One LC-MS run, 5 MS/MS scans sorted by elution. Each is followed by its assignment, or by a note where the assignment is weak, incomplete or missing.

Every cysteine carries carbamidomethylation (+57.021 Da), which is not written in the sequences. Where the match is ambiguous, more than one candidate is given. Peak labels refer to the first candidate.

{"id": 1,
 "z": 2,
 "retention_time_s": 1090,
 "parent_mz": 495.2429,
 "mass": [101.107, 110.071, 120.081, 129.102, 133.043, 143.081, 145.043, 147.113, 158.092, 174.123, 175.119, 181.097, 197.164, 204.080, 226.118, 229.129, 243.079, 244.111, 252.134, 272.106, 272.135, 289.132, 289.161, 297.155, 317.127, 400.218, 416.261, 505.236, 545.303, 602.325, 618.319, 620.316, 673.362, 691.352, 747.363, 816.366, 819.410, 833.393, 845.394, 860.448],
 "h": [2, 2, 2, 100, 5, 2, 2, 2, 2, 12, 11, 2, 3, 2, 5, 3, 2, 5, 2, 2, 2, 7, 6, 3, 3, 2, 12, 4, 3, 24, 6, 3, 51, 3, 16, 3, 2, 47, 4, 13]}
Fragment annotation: 129.102 [a1] | 133.043 [immonium C(cam)] | 158.092 [y1-NH3] | 175.119 [y1] | 229.129 [y2-NH3] | 289.132 [a2] | 317.127 [b2] | 416.261 [y4] | 545.303 [y5] | 602.325 [y6] | 673.362 [y7] | 816.366 [y8-NH3] | 833.393 [y8]
Best hit: (carb)-ICAGEGLAR, confident, 99%

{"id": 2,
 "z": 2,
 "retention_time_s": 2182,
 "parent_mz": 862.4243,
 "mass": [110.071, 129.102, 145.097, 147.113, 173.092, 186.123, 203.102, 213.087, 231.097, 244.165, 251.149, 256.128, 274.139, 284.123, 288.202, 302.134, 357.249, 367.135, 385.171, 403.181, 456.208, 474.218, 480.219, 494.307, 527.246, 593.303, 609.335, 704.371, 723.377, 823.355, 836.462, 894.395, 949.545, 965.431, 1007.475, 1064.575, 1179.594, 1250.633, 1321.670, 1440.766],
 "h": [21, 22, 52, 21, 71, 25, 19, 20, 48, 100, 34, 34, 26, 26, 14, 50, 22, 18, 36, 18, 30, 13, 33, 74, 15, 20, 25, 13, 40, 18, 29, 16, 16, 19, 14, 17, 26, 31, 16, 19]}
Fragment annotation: 110.071 [immonium H] | 129.102 [y1-H2O] | 145.097 [a2] | 147.113 [y1] | 173.092 [b2] | 203.102 [internal-TE-CO] | 213.087 [internal-TE-H2O] | 231.097 [internal-TE] | 244.165 [y2] | 251.149 [internal-HL] | 256.128 [b3-H2O] | 274.139 [b3] | 284.123 [internal-ATE-H2O] | 302.134 [internal-ATE] | 357.249 [y3] | 367.135 [internal-NN(deam)H] | 385.171 [b4-H2O] | 403.181 [b4] | 456.208 [b5-H2O] | 474.218 [b5] | 480.219 [internal-INN(deam)H] | 494.307 [y4] | 527.246 [b6-H2O] | 609.335 [y5] | 723.377 [y6] | 836.462 [y7] | 949.545 [y8] | 1064.575 [y9] | 1179.594 [y10] | 1250.633 [y11] | 1321.670 [y12]
Best hit: TATEAADDIINN(deam)HLPK, confident, 98%

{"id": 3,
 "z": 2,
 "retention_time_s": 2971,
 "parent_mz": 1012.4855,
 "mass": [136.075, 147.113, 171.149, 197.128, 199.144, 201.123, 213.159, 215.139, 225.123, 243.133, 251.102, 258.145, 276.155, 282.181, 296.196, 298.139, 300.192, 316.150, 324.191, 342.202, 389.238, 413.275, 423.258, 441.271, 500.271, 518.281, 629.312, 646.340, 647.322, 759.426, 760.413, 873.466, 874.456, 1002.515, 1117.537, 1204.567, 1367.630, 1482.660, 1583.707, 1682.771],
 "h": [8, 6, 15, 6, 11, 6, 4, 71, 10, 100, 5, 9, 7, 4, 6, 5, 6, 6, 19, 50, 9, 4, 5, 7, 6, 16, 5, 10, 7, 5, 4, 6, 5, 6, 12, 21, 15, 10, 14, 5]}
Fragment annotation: 136.075 [immonium Y] | 147.113 [y1] | 171.149 [internal-VV-CO] | 199.144 [internal-VV] | 201.123 [internal-VT] | 213.159 [internal-IV] | 215.139 [a2] | 225.123 [b2-H2O] | 243.133 [b2] | 251.102 [internal-YS] | 258.145 [y2-H2O] | 276.155 [y2] | 282.181 [internal-VVT-H2O] | 298.139 [internal-VTD-H2O] | 300.192 [internal-VVT] | 316.150 [internal-VTD] | 324.191 [b3-H2O] | 342.202 [b3] | 389.238 [y3] | 413.275 [a4] | 423.258 [b4-H2O] | 441.271 [b4] | 500.271 [y4-H2O] | 518.281 [y4] | 629.312 [y5-NH3] | 646.340 [y5] | 759.426 [y6] | 873.466 [y7] | 1002.515 [y8] | 1117.537 [y9] | 1204.567 [y10] | 1367.630 [y11] | 1482.660 [y12] | 1583.707 [y13] | 1682.771 [y14]
Best hit: EIVVTDYSDQ(deam)NLQELEK, tentative, 60%; EIVVTDYSDQN(deam)LQELEK, doubtful, 35%
The peaks do not settle the modification site.

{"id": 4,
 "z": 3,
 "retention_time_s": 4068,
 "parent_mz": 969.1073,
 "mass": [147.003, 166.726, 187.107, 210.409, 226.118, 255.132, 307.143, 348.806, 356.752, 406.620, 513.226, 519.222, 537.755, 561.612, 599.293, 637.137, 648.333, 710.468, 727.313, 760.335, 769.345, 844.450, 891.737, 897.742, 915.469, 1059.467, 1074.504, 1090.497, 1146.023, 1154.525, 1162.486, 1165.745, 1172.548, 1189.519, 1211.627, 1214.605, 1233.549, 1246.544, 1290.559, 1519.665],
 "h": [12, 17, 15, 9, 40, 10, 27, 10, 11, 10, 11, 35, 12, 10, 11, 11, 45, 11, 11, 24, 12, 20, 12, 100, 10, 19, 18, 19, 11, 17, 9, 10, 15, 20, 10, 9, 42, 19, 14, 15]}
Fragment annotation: 187.107 [a2] | 307.143 [y2] | 513.226 [internal-PQSAE] | 519.222 [y4] | 537.755 [y9++] | 760.335 [y13++] | 897.742 [y25+++] | 1074.504 [y9] | 1154.525 [y21++] | 1189.519 [y10] | 1233.549 [y23++] | 1246.544 [y11] | 1519.665 [y13]
Best hit: DVPQSAEGGFDAVICLGN(deam)SFAHLPDCK, fairly confident, 90%

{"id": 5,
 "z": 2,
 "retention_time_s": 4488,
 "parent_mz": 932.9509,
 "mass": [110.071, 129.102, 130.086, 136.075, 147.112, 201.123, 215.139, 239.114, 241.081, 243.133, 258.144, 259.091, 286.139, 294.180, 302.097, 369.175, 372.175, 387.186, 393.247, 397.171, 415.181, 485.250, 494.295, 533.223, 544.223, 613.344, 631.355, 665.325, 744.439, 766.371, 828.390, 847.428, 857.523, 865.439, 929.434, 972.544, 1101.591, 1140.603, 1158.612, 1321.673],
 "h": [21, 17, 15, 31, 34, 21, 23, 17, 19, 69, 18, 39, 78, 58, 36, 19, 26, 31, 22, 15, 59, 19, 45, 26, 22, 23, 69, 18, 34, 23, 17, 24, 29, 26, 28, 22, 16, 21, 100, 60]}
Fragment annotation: 110.071 [immonium H] | 129.102 [y1-H2O] | 130.086 [y1-NH3] | 136.075 [immonium Y] | 147.112 [y1] | 201.123 [internal-TV] | 215.139 [internal-LE-CO] | 239.114 [internal-HT] | 241.081 [internal-EE-H2O] | 243.133 [internal-LE] | 258.144 [a3] | 259.091 [internal-EE] | 286.139 [b3] | 294.180 [y2] | 302.097 [internal-GQ(deam)D] | 372.175 [internal-LEE] | 387.186 [a4] | 393.247 [y3] | 397.171 [b4-H2O] | 415.181 [b4] | 485.250 [internal-HTVF] | 494.295 [y4] | 544.223 [b5] | 613.344 [y5-H2O] | 631.355 [y5] | 744.439 [y6] | 857.523 [y7] | 972.544 [y8] | 1101.591 [y9] | 1140.603 [y10-H2O] | 1158.612 [y10] | 1321.673 [y11]
Best hit: GDLEEYGQ(deam)DLLHTVFK, confident, 99%

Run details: The sample originates from Homo sapiens. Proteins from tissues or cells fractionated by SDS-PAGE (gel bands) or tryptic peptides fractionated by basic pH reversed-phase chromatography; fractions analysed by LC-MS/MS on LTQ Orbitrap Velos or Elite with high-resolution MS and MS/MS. The sample: clinical group: histologically normal; time: adult; material: liver; extract: basic reversed-phase peptide fractionation; method: basic reversed-phase fractionation, LTQ Orbitrap Velos; fraction: 12. The proteins were cleaved with trypsin. Fragmented using HCD.